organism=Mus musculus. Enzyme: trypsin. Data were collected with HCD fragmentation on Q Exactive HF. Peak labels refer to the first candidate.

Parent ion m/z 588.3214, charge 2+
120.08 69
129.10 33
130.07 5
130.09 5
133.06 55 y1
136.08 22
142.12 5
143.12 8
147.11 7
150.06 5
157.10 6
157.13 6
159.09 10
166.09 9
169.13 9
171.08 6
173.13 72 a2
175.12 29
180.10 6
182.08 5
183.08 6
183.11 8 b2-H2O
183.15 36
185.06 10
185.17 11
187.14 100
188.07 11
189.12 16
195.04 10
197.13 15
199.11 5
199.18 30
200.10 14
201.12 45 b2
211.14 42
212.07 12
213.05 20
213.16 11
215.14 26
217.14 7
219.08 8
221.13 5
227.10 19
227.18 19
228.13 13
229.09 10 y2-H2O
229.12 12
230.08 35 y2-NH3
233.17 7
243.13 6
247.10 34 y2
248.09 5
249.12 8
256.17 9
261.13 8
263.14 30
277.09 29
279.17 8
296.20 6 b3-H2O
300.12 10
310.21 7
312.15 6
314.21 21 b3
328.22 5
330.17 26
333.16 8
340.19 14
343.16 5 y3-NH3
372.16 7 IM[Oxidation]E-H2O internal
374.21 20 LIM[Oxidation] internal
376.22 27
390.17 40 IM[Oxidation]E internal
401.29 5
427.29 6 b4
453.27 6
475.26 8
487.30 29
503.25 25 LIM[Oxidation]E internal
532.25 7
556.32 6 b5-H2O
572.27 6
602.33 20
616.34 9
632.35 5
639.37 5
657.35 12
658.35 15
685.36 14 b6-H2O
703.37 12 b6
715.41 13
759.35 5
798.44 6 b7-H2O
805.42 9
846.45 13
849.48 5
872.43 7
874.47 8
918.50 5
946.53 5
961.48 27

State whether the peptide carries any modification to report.
Yes, as follows: oxidation on M5.

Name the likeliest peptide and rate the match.
TVLIM[Oxidation]ELINN
Confidence in the match: high

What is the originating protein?
ATP synthase F(1) complex catalytic subunit beta, mitochondrial (Atp5f1b, P56480), residues 213 to 222.

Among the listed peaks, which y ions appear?
y1 and y2.